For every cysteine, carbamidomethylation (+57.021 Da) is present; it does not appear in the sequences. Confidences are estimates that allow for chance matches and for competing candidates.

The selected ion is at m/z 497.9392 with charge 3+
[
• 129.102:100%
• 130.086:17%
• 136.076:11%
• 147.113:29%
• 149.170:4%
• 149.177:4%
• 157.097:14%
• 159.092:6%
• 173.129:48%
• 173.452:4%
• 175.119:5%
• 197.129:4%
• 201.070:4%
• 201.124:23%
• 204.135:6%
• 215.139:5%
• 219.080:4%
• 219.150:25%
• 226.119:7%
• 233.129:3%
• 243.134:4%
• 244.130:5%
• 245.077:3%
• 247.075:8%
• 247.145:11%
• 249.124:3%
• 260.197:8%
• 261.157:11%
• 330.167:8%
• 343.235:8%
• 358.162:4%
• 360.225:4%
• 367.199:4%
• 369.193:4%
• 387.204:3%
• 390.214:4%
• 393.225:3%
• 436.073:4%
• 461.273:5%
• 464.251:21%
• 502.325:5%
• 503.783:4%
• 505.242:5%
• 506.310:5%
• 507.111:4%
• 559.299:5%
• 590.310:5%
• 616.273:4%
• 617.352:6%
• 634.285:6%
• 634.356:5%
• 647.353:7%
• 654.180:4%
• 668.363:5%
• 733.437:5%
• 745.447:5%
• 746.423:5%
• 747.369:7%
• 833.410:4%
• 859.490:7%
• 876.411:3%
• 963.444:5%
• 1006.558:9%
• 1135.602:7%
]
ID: GVSLEFNKDELIK, probability 0.99
Modifications: none | Calculated monoisotopic mass: 1490.7981 Da | Explained intensity: 59% | Protein: site-specific DNA-methyltransferase (adenine-specific) (HMPREF0397_1331, D5RDP6) | Location: 952-964 | Protein's organism: Fusobacterium nucleatum | Stretches of unproven order: G1-V2, E10-L11
Labelled peaks:
| m/z | ion |
|---|---|
| 147.113 | y1 |
| 260.197 | y2 |
| 502.325 | y4 |
| 617.352 | y5 |
| 745.447 | y6 |
| 859.490 | y7 |
| 1006.558 | y8 |
| 503.783 | y8(2+) |
| 1135.602 | y9 |
| 668.363 | y11(2+) |
| 157.097 | b2 |
| 244.130 | b3 |
| 747.369 | b7 |
| 130.086 | y1-NH3 |
| 559.299 | y9-H2O(2+) |
| 226.119 | b3-H2O |
| 129.102 | a2 |
| 173.129 | internal SL-CO |
| 201.124 | internal SL |
| 215.139 | internal LE-CO |
| 243.134 | internal LE |
| 245.077 | internal DE |
| 330.167 | internal SLE |
| 358.162 | internal DEL |
| 390.214 | internal FNK |
| 505.242 | internal FNKD |

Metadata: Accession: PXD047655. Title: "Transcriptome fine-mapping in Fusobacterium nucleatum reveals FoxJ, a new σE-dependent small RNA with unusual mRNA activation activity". The sample under study is from Fusobacterium nucleatum subsp. nucleatum ATCC 23726. Sample conditions: strain: ATCC 23726; material: cells; genome: NZ_CP028109.1. The proteins had been digested by trypsin. The spectra come from Orbitrap Fusion, and fragmentation was by HCD.